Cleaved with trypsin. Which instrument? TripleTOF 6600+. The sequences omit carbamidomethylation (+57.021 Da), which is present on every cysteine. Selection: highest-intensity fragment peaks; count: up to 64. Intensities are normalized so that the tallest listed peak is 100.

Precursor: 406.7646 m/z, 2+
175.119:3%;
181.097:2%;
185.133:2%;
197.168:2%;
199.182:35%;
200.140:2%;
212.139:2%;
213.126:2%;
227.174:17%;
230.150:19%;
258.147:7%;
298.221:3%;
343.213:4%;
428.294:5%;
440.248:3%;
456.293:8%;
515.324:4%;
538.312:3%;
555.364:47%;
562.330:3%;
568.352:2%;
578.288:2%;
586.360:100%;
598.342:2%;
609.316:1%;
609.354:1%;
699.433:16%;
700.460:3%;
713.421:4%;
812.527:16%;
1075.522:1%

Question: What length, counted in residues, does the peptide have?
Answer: It contains 8 residues.

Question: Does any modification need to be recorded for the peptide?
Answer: No modification to report.

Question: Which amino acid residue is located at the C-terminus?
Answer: Lysine (K).

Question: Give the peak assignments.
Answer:
428.294,y4
515.324,y5 +S
586.360,y6 +A
699.433,y7 +I
227.174,b2 +II
200.140,y2-H2O
568.352,y6-H2O
199.182,a2
812.527,precursor

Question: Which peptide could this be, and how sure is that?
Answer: IIASPLAK, 98%

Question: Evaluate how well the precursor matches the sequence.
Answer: That is an error of -2.6 ppm, since the calculated m/z is 406.7656.

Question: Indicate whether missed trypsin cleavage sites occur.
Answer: No missed sites.

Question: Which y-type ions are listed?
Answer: y4, y5, y6 and y7.

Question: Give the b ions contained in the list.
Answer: b2.